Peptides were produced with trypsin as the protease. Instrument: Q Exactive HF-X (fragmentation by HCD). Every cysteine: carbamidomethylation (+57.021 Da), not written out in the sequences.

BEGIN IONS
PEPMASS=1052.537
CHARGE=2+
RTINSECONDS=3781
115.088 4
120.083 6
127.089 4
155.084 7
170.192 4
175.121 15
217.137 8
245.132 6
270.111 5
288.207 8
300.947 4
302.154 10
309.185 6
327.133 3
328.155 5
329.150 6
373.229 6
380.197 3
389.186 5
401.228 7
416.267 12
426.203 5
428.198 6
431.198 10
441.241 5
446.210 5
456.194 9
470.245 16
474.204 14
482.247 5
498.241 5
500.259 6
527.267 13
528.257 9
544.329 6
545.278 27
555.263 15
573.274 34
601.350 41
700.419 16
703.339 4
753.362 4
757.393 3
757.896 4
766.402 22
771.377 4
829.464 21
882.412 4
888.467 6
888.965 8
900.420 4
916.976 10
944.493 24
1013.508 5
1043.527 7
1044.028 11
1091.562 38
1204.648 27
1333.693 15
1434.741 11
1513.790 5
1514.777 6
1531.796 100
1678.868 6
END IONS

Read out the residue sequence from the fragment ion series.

Precursor record: m/z 1052.537 | charge 2+ | neutral mass 2103.059 Da.

The y series goes from the C-terminus, and its starting value is water plus a proton (19.018):
y1 175.121: +156.103 = R
y2 288.207: +113.086 = L/I
y3 416.267: +128.060 = Q
y4 544.329: +128.062 = Q
y5 601.350: +57.021 = G
y6 700.419: +99.069 = V
y7 829.464: +129.045 = E
y8 944.493: +115.029 = D
y9 1091.562: +147.069 = F
y10 1204.648: +113.086 = L/I
y11 1333.693: +129.045 = E
y12 1434.741: +101.048 = T
y13 1531.796: +97.055 = P
y14 1678.868: +147.072 = F
From the last y ion to the intact peptide (MH+): 425.20 = a gap that this step does not resolve

b ladder from the N-terminus, baseline proton = 1.007:
b? 329.150: +328.143 = a gap that this step does not resolve
b? 426.203: +97.053 = P
b? 573.274: +147.071 = F
b? 771.377: +198.103 = possibly P + T
b? 900.420: +129.043 = E
b? 1013.508: +113.088 = L/I

Reading, N- to C-terminus: <328.143>PFPTELFDEVGQQLR (unresolved stretches are given as masses). Each L may be isoleucine.

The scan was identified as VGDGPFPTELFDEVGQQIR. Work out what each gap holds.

VGDG accounts for the 328.143 gap (calc. 328.138).
The peptide's calculated mass is 2103.027 Da.

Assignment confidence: 0.99
Assigned peaks:
  120.083 F immonium
  127.089 GP-CO internal
  155.084 GP internal
  175.121 y1
  217.137 PF-CO internal
  245.132 PF internal
  270.111 DGP internal
  288.207 y2
  302.154 GPF internal
  327.133 GDGP internal
  328.155 PTE internal
  329.150 b4
  416.267 y3
  426.203 b5
  441.241 PTEL internal
  544.329 y4
  545.278 a6
  555.263 b6-H2O
  573.274 b6
  601.350 y5
  700.419 y6
  703.339 PTELFD internal
  753.362 b8-H2O
  757.393 y13-H2O 2+
  757.896 y13-H2O 2+ 13C
  766.402 y13 2+
  771.377 b8
  829.464 y7
  882.412 b9-H2O
  888.467 y15 2+
  888.965 y15 2+ 13C
  900.420 b9
  916.976 y16 2+
  944.493 y8
  1013.508 b10
  1043.527 precursor-H2O 2+
  1044.028 precursor-NH3 2+
  1091.562 y9
  1204.648 y10
  1333.693 y11
  1434.741 y12
  1513.790 y13-H2O
  1514.777 y13-NH3
  1531.796 y13
  1678.868 y14